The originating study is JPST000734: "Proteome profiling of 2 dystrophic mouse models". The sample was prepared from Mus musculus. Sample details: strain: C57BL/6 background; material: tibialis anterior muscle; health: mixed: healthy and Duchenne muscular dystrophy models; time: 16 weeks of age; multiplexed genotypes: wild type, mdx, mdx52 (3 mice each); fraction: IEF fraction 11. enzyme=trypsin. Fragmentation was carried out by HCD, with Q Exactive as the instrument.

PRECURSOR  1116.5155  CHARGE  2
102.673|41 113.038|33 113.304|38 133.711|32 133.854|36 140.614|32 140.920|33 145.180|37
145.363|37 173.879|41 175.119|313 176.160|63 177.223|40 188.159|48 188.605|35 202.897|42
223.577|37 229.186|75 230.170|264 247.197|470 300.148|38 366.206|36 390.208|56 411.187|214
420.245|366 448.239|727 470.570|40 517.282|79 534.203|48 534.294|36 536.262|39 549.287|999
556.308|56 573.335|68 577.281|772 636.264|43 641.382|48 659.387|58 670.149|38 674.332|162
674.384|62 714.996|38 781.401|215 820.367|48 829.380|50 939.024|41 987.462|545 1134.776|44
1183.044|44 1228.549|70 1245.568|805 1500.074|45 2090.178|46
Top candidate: (+229.16)-W(+31.99)EPPTDPSSGPATEESQR
Assignment confidence: tentative, 40%
Ions assigned: 175.12 [y1]; 230.17 [whole tag]; 390.21 [y3]; 411.19 [internal PPTD]; 420.25 [a1]; 448.24 [b1]; 549.29 [a2]; 577.28 [b2]; 674.33 [b3]; 987.46 [b6]; 1228.55 [y12-NH3]; 1245.57 [y12]